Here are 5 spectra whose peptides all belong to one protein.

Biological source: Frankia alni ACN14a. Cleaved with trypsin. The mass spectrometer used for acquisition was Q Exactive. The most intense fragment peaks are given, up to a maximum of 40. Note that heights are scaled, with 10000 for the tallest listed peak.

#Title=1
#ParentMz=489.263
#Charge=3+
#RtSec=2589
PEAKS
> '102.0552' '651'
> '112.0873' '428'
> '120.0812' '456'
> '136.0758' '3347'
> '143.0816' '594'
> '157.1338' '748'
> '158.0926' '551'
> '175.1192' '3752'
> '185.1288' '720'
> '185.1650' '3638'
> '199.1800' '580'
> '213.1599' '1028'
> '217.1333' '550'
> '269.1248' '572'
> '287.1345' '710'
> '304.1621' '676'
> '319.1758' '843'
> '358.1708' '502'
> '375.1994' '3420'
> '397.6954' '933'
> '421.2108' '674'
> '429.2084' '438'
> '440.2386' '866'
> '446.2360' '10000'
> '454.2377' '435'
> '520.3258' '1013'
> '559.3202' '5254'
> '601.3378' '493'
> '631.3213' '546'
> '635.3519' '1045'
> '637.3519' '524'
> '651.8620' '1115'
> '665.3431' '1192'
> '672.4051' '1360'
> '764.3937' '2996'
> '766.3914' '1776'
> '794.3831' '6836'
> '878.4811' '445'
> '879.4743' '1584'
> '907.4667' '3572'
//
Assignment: YTRPFELLAAER
Confidence in the match: 99%
Ion assignments: {"y1": 175.1192, "y2": 304.1621, "y3": 375.1994, "y4": 446.2360, "y5": 559.3202, "y6": 672.4051, "y10^2": 601.3378, "y11^2": 651.8620, "b5": 665.3431, "b6": 794.3831, "b6^2": 397.6954, "b7": 907.4667, "b7^2": 454.2377, "y1-NH3": 158.0926, "y2-NH3": 287.1345, "y3-NH3": 358.1708, "y4-NH3": 429.2084, "a6": 766.3914, "a7": 879.4743, "int AA": 143.0816, "int LA-CO": 157.1338, "int LA": 185.1288, "E immonium": 102.0552, "R-NH3 immonium": 112.0873, "F immonium": 120.0812, "Y immonium": 136.0758}

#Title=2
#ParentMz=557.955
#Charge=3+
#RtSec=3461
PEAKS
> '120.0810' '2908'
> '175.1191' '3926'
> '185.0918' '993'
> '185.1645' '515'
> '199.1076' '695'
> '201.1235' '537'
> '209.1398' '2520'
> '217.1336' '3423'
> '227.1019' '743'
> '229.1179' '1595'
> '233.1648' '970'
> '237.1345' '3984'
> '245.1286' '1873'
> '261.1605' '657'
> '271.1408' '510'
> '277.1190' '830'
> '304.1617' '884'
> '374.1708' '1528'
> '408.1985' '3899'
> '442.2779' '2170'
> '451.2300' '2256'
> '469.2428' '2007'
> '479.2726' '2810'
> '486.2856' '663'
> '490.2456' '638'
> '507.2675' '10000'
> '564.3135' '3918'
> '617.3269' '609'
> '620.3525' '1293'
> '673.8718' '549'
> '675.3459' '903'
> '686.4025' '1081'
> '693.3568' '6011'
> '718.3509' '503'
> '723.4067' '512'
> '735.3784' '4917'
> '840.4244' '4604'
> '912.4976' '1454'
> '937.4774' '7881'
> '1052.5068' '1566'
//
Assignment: HVGNVLDPFELFER
Confidence in the match: 99%
Ion assignments: {"y1": 175.1191, "y2": 304.1617, "y3": 451.2300, "y4": 564.3135, "y5": 693.3568, "y6": 840.4244, "y7": 937.4774, "y7^2": 469.2428, "y8": 1052.5068, "b2": 237.1345, "b4": 408.1985, "b5": 507.2675, "b6": 620.3525, "b7": 735.3784, "y5-H2O": 675.3459, "a2": 209.1398, "a5": 479.2726, "int LD-CO": 201.1235, "int PF-CO": 217.1336, "int LD": 229.1179, "int LF-CO": 233.1648, "int PF": 245.1286, "int LF": 261.1605, "int VGN": 271.1408, "int FE": 277.1190, "int PFE": 374.1708, "F immonium": 120.0810}

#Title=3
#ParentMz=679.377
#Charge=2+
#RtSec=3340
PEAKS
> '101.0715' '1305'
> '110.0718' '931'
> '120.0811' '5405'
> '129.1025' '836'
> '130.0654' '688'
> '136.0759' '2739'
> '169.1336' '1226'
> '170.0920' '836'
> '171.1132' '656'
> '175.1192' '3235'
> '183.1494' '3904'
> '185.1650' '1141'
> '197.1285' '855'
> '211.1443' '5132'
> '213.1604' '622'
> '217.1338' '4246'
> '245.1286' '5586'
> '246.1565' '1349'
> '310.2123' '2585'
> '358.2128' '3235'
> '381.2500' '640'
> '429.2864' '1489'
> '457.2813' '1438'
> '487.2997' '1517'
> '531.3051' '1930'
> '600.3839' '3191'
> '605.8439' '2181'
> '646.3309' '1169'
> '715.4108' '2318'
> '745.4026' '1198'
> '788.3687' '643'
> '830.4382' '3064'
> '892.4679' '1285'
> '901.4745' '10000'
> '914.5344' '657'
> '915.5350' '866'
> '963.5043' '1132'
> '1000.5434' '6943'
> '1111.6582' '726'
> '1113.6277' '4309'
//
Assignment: FPLVADDLGLAAR
Confidence in the match: 99%
Ion assignments: {"y1": 175.1192, "y2": 246.1565, "y5": 487.2997, "y6": 600.3839, "y7": 715.4108, "y8": 830.4382, "y9": 901.4745, "y10": 1000.5434, "y11": 1113.6277, "y12^2": 605.8439, "b2": 245.1286, "b3": 358.2128, "b4": 457.2813, "a2": 217.1338, "a4": 429.2864, "int VA": 171.1132, "int PL-CO": 183.1494, "int LV-CO": 185.1650, "int PL": 211.1443, "int LV": 213.1604, "int PLV": 310.2123, "int PLVA": 381.2500, "F immonium": 120.0811}

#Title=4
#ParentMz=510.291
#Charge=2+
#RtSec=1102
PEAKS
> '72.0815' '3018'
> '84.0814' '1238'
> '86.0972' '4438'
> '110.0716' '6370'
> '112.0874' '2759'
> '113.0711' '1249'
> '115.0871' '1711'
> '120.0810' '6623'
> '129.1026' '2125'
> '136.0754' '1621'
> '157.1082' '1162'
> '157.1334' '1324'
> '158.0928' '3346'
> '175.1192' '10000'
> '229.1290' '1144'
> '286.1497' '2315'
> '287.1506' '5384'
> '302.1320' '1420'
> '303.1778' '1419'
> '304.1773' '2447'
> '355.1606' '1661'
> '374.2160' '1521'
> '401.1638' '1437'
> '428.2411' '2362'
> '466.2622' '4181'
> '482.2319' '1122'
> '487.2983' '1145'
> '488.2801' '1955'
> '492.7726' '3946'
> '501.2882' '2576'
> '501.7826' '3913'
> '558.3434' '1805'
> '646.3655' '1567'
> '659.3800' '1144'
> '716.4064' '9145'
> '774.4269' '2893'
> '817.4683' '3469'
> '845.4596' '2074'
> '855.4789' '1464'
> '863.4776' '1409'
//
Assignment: FRGTALAGAR
Confidence in the match: 99%
Ion assignments: {"y1": 175.1192, "y3": 303.1778, "y4": 374.2160, "y5": 487.2983, "y6": 558.3434, "y7": 659.3800, "y8": 716.4064, "b2": 304.1773, "b6": 646.3655, "b8": 774.4269, "b9": 845.4596, "y1-H2O": 157.1082, "y1-NH3": 158.0928, "y2-NH3": 229.1290, "y3-NH3": 286.1497, "y9-NH3": 855.4789, "y9-NH3^2": 428.2411, "b2-NH3": 287.1506, "a9": 817.4683, "p-H2O^2": 501.2882, "p-NH3^2": 501.7826, "L/I immonium": 86.0972, "R-NH3 immonium": 112.0874, "F immonium": 120.0810}

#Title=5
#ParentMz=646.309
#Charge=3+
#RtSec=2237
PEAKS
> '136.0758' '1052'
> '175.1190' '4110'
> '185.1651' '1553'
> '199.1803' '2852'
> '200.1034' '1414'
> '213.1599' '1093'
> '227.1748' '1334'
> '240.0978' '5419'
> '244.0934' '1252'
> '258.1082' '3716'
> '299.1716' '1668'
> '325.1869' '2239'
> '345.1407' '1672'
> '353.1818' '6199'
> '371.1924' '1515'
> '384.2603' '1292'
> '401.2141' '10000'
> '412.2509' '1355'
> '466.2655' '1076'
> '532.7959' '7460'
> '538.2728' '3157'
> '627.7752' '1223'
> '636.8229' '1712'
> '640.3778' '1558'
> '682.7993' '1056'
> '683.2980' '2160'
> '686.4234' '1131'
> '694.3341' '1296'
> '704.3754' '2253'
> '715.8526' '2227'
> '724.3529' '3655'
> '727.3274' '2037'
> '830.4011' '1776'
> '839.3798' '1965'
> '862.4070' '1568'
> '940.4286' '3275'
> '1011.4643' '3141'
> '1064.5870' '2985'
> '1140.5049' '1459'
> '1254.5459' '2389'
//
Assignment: EQLLAQNEATDWHPER
Confidence in the match: 99%
Ion assignments: {"y1": 175.1190, "y3": 401.2141, "y4": 538.2728, "y5": 724.3529, "y6": 839.3798, "y7": 940.4286, "y8": 1011.4643, "y9": 1140.5049, "y10": 1254.5459, "y10^2": 627.7752, "y12^2": 727.3274, "b2": 258.1082, "b3": 371.1924, "y11-H2O^2": 682.7993, "y11-NH3^2": 683.2980, "b2-H2O": 240.0978, "b3-H2O": 353.1818, "b4-H2O": 466.2655, "int LL-CO": 199.1803, "int AQ": 200.1034, "int LL": 227.1748, "int NE": 244.0934}

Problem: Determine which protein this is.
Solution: Isoleucine--tRNA ligase (ileS, Q0RNN0).

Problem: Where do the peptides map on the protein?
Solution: FPLVADDLGLAAR (239-251), FRGTALAGAR (311-320), YTRPFELLAAER (321-332), EQLLAQNEATDWHPER (455-470), HVGNVLDPFELFER (638-651).

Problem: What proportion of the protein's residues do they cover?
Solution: The peptides include 65 of the 1078 residues of the protein (6%).